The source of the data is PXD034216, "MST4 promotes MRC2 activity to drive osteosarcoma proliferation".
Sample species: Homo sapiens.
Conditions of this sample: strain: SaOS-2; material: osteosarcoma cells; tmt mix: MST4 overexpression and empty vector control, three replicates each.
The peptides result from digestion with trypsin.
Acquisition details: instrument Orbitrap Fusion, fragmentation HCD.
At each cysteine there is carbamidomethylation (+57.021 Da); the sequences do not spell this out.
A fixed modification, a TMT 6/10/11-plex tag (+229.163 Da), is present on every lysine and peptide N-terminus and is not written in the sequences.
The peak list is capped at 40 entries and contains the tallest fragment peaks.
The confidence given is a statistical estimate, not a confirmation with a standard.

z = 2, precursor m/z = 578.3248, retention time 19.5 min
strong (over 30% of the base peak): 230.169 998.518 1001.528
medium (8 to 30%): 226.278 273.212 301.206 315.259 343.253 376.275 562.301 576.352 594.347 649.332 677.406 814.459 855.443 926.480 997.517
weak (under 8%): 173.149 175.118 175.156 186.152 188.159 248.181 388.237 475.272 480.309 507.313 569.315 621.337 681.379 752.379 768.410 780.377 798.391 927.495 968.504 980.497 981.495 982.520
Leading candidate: ASSSSMK
Certainty: firm, 99%
Molecular formula: C42[13C]8H88N10[15N]2O16S
Monoisotopic mass: 1154.6371 Da
Explained intensity: 50%
Species: Homo sapiens
Measured neutral mass: 1154.635 Da
Residues whose order the peaks leave open: none
Peak assignments:
230.169,cleaved tag
273.212,a1
301.206,b1
376.275,y1
388.237,b2
475.272,b3
507.313,y2
562.301,b4
569.315,prec-18^2
594.347,y3
621.337,a5
649.332,b5
681.379,y4
752.379,a6
768.410,y5
780.377,b6
855.443,y6